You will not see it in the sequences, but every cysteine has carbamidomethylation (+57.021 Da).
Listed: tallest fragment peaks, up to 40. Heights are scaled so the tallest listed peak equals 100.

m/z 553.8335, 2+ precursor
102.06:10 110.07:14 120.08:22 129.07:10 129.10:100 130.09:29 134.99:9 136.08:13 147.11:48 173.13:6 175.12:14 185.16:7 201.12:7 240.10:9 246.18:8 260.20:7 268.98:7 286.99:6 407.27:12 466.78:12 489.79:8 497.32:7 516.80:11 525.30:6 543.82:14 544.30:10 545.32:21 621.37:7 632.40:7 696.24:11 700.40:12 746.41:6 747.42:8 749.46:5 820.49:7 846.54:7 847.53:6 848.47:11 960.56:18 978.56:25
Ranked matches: {"KGTAKVDFLK": 0.99}
Modifications: none | Formula: C51H87N13O14 | Calculated mass: 1105.6495 Da | Cleavages seen: 7 of 9 | Measured neutral mass: 1105.652 Da
Explained peaks: 129.10 -> y1-H2O, 147.11 -> y1, 130.09 -> y1-NH3, 978.56 -> y9, 120.08 -> imm. F, 545.32 -> prec-NH3++, 960.56 -> b9, 407.27 -> y3, 700.40 -> b7, 489.79 -> y9++, 820.49 -> y7, 260.20 -> y2, 621.37 -> y5, 749.46 -> y6

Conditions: Sample source (organism): Homo sapiens. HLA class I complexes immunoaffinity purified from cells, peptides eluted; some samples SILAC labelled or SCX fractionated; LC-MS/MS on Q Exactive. Conditions of this sample: strain: HCC1937; material: cells; extract: HLA class I bound peptides (immunoprecipitation); method: Q Exactive. The technique used to fragment the peptides was HCD.